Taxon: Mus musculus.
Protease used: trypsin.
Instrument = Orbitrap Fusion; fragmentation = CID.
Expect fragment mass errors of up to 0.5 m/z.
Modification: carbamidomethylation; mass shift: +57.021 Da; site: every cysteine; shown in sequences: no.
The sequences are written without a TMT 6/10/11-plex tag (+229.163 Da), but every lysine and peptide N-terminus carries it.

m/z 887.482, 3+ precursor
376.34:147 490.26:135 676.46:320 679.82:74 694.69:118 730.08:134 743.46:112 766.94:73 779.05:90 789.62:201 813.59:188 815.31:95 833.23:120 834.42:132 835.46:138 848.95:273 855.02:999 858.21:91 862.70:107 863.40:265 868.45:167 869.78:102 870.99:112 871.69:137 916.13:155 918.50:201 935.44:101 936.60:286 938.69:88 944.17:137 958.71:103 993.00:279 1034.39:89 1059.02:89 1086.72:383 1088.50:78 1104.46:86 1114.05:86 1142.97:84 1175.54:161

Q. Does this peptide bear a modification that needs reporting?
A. Yes. Modification(s): phosphorylation on S1.

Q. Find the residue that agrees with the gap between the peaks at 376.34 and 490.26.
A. Taking the difference yields 113.92, in agreement with asparagine (N), residue mass 114.04.

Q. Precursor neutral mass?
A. Multiplying (m/z − 1.00728) by 3 gives a neutral mass of 2659.424 Da.

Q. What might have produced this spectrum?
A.
1) S(ph)LKEENFVASVELWNK | very strong, 98%

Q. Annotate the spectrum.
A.
y1	376.34
y2	490.26
y3	676.46
y4	789.62
y5	918.50
y7	1104.46
y8	1175.54
y12²⁺	833.23
b8²⁺	743.46
b9²⁺	779.05
b12²⁺	936.60
b13²⁺	993.00
b15²⁺	1142.97
b8-H3PO4²⁺	694.69
b9-H3PO4²⁺	730.08
b10-H2O²⁺	813.59
b13-H3PO4²⁺	944.17
p-H3PO4³⁺	855.02